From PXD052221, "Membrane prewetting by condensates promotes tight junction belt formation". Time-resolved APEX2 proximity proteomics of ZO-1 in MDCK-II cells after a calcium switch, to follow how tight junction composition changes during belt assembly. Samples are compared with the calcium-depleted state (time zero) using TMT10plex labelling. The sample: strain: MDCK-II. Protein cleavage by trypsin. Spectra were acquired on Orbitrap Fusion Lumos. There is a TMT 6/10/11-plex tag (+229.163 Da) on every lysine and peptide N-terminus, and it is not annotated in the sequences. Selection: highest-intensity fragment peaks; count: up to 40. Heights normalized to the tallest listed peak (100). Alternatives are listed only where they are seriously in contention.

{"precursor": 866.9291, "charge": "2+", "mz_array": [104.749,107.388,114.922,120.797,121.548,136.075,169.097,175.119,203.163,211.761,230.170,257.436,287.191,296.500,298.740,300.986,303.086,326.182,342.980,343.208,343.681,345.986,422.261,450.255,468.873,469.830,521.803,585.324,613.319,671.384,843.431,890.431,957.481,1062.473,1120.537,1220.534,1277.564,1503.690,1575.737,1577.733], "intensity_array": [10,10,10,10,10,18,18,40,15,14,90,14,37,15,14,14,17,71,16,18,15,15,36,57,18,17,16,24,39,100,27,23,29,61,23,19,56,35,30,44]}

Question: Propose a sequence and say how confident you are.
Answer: GYYYNGDSAGLPAR
Assignment confidence: 99%
Runners-up: -

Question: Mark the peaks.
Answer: [(671.384, "y_7+"), (230.170, "whole tag"), (326.182, "y_3-NH3+"), (1062.473, "b_7+"), (450.255, "b_2+"), (1277.564, "b_10+"), (175.119, "y_1+"), (613.319, "b_3+"), (287.191, "b_1+"), (422.261, "a_2+"), (957.481, "y_10+"), (843.431, "y_9+"), (585.324, "a_3+"), (890.431, "b_5+"), (1120.537, "y_11+"), (1220.534, "b_9+"), (136.075, "imm. Y"), (343.208, "y_3+"), (169.097, "int. PA")]